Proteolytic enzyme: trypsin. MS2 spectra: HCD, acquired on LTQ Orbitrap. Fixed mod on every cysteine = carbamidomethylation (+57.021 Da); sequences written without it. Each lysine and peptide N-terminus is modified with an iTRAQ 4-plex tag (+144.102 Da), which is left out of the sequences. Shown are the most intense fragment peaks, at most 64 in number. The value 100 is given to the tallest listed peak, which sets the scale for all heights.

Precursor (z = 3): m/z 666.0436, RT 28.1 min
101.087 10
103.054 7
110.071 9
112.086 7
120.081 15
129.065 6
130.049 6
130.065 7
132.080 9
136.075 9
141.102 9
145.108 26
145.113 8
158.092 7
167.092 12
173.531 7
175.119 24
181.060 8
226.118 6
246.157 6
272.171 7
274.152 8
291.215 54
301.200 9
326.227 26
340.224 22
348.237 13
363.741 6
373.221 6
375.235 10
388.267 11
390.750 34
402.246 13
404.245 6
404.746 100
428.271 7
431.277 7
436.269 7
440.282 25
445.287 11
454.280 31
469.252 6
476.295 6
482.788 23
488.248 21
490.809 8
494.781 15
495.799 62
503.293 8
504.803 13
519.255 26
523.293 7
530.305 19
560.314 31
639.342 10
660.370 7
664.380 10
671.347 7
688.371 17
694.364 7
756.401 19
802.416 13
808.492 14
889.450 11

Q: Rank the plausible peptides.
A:
1) VKYEVTVSNQGQSLR - almost certain

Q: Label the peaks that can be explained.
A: 404.746 = b4++ | 495.799 = b6-H2O++ | 560.314 = y5+ | 454.280 = b5++ | 145.108 = tag ion | 175.119 = y1+ | 340.224 = b3++ | 688.371 = y6+ | 808.492 = b4+ | 802.416 = y7+ | 504.803 = b6++ | 889.450 = y8+ | 664.380 = internal KYEV | 375.235 = y3+ | 136.075 = imm. Y | 503.293 = y4+ | 158.092 = y1-NH3+ | 660.370 = precursor-NH3+++ | 671.347 = y6-NH3+ | 112.086 = imm. R-NH3

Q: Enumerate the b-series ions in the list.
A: b3, b4, b5 and b6.